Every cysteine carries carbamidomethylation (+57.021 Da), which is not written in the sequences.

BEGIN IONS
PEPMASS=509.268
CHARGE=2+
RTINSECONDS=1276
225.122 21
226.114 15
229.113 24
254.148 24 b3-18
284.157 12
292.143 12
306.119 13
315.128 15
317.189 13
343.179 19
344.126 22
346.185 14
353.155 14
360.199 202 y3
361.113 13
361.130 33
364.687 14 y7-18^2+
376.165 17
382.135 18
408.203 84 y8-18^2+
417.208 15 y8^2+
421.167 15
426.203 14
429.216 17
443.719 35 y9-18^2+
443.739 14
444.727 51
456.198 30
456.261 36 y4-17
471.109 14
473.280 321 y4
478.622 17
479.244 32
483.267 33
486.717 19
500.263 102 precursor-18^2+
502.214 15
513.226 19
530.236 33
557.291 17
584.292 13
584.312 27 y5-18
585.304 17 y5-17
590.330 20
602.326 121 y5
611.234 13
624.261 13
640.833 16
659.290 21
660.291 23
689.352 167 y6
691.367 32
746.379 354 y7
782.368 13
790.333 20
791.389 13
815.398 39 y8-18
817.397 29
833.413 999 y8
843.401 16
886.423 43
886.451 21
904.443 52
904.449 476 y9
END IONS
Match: IASGSELGQR (very strong)
Molecular formula: C41H72N14O16
Calculated mass: 1016.5251 Da
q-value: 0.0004
Source protein: Adenylate kinase (adk, B8H4F5)
Measured neutral mass: 1016.521 Da
Order not fixed by the main ion series: G8-R10

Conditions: Species sampled: Caulobacter vibrioides NA1000. Protease for the digest: trypsin. The instrument was timsTOF Pro.